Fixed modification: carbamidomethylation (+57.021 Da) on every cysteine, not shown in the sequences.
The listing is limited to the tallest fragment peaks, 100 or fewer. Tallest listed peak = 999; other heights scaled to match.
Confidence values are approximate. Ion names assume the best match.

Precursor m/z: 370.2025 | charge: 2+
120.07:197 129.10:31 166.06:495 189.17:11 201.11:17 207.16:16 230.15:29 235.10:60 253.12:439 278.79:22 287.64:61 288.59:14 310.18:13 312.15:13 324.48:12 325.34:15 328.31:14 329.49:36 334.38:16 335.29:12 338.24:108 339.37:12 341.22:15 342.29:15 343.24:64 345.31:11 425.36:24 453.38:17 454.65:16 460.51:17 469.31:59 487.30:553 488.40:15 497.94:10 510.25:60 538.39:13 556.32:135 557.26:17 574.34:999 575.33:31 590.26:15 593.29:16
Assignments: b6 = 574.34, b5 = 487.30, y1 = 166.06, y2 = 253.12, imm F = 120.07, b6-H2O = 556.32, b6^2 = 287.64, y5 = 510.25, y2-H2O = 235.10, b5-H2O = 469.31, b6 13C = 575.33, b2 = 230.15, b5 13C = 488.40
Match: KTGSISF
Probability correct: 95%
Other possibilities: none close
PTMs: none
Chemical formula: C33H54N8O11
Precursor mass error: -1.0 ppm
Peptide ends: one end was not made by the enzyme
Order not fixed by the main ion series: K1-T2, G3-I5

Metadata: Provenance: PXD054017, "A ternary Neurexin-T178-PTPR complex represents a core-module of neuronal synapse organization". Species listed for the study: Mus musculus and Rattus norvegicus. Enzyme: trypsin. The method of fragmentation was CID. MS2 resolution: low (0.5 m/z tolerance).